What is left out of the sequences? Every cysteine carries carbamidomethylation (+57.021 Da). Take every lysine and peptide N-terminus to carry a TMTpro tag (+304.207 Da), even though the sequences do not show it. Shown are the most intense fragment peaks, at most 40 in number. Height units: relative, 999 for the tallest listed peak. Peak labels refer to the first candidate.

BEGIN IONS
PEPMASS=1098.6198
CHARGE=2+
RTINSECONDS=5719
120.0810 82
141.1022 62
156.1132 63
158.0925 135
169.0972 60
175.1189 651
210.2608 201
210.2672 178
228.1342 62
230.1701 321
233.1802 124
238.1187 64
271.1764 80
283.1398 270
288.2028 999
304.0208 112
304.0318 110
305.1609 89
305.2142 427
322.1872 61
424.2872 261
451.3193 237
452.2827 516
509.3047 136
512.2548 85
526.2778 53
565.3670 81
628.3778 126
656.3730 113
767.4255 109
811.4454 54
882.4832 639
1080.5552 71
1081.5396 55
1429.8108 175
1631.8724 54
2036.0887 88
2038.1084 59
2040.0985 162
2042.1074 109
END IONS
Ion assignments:
y1: 175.1189
y8: 882.4832
b1: 452.2827
cleaved tag: 305.2142
a1: 424.2872
y10: 1429.8108
y1-NH3: 158.0925
b4: 767.4255
y2-NH3: 305.1609
imm(F): 120.0810
b2: 565.3670
y2: 322.1872
y7: 811.4454
y12: 1631.8724
y4: 526.2778
Assignment: FISDKDASVVGFFR
Chance of being right: 0.99
Elemental formula: C90[13C]14H160N20[15N]4O27; Calculated mass: 2195.2236 Da; Bonds covered: 8 of 13; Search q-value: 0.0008; Residues whose order the peaks leave open: S3-D4, K5-D6, S8-V10, G11-F12

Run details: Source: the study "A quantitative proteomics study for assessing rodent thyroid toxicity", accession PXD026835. This one is from Rattus norvegicus. Male Wistar rats were fed the direct thyroid toxicant propylthiouracil or the indirect toxicant phenytoin at two doses for 2 or 4 weeks, or 4 weeks plus 2 weeks recovery, with vehicle-diet controls, to study thyroid toxicity by multi-omics. Liver and thyroid proteomes were measured in TMTpro 16-plex mixes, each combining treatment groups, controls and a pooled reference. The runs here are the two fractions of one liver TMT mix. Sample conditions: strain: Wistar (RjHan:WI), male; material: liver; fraction: 1. Digestion protease: trypsin. Which instrument and fragmentation? Q Exactive HF and HCD.